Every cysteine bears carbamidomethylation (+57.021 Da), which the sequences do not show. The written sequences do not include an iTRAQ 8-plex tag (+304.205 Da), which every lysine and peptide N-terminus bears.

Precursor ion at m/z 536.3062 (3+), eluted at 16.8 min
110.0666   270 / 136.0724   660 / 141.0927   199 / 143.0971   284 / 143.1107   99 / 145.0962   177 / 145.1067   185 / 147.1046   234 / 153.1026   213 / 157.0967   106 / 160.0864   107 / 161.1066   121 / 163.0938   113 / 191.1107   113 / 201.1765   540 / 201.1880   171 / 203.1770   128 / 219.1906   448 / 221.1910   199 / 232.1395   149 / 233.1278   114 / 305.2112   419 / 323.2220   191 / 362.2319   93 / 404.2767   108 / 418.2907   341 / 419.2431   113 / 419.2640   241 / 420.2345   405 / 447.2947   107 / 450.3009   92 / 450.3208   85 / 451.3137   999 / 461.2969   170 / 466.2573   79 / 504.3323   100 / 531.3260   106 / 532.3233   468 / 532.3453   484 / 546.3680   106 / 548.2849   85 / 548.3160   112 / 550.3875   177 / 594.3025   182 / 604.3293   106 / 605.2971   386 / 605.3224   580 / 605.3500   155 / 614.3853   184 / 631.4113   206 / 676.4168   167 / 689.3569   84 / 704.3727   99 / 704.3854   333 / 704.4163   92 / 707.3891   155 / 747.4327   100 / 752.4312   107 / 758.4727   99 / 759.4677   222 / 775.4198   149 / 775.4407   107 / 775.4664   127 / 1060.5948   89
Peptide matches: {"NEGVAAFYK": "99%"}
Modified residues: only the fixed ones; Formula: C60[13C]14H115N17[15N]2O20; Monoisotopic mass: 1605.8976 Da; Precursor mass error: -0.5 ppm; Share of listed intensity explained: 21%; Cleavages seen: 5 of 8; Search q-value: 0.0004
Fragment matches: intact tag 305.2112, y1 451.3137, b3 605.3224, y2 614.3853, b4 704.3854, a5 747.4327, b5 775.4198

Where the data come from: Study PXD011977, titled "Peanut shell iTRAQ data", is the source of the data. Species of origin: Arachis hypogaea. Recorded for this sample: run type: fraction series; material: shell; extract: high-pH reversed-phase peptide fraction; itraq channels: mixed treatment conditions. Proteolytic enzyme: trypsin. Measurements were performed with TripleTOF 5600 as the instrument.